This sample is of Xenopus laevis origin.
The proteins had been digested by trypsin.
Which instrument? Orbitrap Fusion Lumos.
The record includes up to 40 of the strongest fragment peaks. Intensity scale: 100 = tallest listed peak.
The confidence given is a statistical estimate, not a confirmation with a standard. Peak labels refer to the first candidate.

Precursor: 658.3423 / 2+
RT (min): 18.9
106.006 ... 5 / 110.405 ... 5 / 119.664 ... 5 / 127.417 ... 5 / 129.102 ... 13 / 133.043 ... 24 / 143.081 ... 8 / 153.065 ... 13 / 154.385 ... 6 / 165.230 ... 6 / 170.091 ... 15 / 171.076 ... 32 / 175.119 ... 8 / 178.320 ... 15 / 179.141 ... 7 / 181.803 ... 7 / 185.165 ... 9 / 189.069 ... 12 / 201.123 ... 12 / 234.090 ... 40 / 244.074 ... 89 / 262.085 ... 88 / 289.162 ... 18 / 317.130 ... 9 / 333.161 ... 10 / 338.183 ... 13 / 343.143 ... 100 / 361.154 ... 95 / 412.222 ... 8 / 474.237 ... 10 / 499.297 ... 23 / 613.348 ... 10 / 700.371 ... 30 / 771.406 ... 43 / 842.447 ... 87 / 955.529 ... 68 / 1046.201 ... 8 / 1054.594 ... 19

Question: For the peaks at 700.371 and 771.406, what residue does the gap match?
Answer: Gap: 71.035 | Match: alanine (A) | Residue mass: 71.037

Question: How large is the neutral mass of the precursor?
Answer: The expression (m/z − 1.00728) × 2 evaluates to 1314.670 Da.

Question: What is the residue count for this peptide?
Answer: 13 residues in total.

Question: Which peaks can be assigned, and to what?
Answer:
175.119	y1 +R
289.162	y3 +GG
499.297	y5 +PI
700.371	y7 +SN
771.406	y8 +A
842.447	y9 +A
955.529	y10 +I
1054.594	y11 +V
262.085	b2 +C[Carbamidomethyl]T
361.154	b3 +V
474.237	b4 +I
244.074	b2-H2O
343.143	b3-H2O
133.043	a1
234.090	a2
333.161	a3
143.081	internal AA
201.123	internal TV
412.222	internal SNPI

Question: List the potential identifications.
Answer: C[Carbamidomethyl]TVIAASNPIGGR (confidence 0.99)

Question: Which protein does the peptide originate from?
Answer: DNA replication licensing factor mcm2 (mcm2, P55861), residues 609 to 621.